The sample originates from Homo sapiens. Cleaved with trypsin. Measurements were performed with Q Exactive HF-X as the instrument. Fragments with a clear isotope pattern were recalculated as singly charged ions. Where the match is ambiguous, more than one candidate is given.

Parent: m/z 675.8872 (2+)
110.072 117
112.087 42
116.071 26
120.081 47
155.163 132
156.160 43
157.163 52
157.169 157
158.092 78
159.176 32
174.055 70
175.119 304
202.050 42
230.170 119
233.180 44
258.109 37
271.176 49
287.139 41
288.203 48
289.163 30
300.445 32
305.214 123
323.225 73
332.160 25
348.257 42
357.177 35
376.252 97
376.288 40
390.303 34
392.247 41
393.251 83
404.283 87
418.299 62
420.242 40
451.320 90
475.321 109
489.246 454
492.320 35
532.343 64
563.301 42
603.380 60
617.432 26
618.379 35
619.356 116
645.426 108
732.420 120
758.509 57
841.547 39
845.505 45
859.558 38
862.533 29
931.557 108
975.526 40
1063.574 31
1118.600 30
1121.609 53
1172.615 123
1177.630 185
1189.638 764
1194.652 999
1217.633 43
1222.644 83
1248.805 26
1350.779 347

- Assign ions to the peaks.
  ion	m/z
y(1)	175.119
y(2)	288.203
y(4)	619.356
y(7)	975.526
b(1)	376.252
b(2)	475.321
b(3)	603.380
b(4)	732.420
b(5)	845.505
b(6)	1063.574
y(1)-NH3	158.092
y(2)-NH3	271.176
y(3)-NH3	489.246
a(1)	348.257
parent	1350.779
int VQE	357.177
R-NH3 immonium	112.087
intact tag	305.214

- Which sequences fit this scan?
  (tmtpro)-AVQELW(diox)LR (confidence 90%)